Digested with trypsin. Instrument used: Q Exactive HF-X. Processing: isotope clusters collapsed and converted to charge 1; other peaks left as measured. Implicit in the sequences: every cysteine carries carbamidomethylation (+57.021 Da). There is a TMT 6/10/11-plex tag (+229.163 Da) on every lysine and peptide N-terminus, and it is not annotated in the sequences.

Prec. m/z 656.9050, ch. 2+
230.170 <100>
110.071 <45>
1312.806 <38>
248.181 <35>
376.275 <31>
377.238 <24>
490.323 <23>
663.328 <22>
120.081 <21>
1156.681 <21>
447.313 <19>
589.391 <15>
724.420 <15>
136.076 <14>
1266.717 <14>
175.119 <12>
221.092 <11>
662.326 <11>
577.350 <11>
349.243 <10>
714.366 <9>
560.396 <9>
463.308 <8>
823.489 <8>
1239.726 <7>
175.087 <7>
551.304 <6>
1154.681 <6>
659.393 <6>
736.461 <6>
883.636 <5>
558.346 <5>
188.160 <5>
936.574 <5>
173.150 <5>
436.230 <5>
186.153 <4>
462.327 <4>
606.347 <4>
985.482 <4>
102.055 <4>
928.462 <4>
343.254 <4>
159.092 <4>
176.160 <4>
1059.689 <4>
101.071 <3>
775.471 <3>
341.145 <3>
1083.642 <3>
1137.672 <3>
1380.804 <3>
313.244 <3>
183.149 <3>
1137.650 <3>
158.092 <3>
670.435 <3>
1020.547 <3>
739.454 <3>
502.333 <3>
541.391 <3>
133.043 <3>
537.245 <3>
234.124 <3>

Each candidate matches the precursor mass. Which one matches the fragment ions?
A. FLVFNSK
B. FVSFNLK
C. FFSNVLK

FLVFNSK, option A.

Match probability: 99%
Peak labels: 120.081 F immonium | 230.170 cleaved tag | 349.243 a1 | 376.275 y1 | 377.238 b1 | 462.327 a2 | 463.308 y2 | 490.323 b2 | 577.350 y3 | 589.391 b3 | 724.420 y4 | 736.461 b4 | 823.489 y5 | 936.574 y6 | 1312.806 p